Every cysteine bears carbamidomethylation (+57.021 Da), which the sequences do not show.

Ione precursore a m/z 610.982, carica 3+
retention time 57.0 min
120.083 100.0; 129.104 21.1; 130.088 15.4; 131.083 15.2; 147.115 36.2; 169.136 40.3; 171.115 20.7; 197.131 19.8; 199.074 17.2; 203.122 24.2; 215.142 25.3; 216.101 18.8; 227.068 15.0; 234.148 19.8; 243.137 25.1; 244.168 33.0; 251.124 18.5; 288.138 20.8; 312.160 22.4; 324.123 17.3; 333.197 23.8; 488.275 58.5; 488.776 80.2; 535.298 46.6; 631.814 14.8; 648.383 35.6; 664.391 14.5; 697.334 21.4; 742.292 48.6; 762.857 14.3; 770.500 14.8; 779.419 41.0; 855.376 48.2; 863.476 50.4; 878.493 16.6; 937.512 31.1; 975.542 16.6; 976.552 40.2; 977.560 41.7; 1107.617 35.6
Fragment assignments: 863.476: y8 | 742.292: b6 | 855.376: b7 | 535.298: y5 | 977.560: y9+i | 976.552: y9 | 147.115: y1 | 648.383: y6 | 129.104: y1-H2O | 234.148: y2 | 130.088: y1-NH3
Putative peptide: ETHMNELISQLGMLSK
Probability: 90%
PTMs: none
Elemental formula: C77H131N21O26S2
Calculated monoisotopic mass: 1829.9016 Da
Source protein: DNA repair protein RecN (recN, A0AAW9JNX6)
Location: 342-357
Observed mass: 1829.924 Da
Looks chimeric with: EDPVDFALWK/2 at m/z 610.31, with 333.197: y2 | 664.391: y5 | 779.419: y6 | 878.493: y7 | 975.542: y8

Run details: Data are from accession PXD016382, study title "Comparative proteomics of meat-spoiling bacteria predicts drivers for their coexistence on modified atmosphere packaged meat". The sample: material: bacterial cells; medium: meat simulation medium; time: exponential growth phase. Proteins were subjected to digestion with trypsin. MS2 spectra: HCD, acquired on Q Exactive HF-X.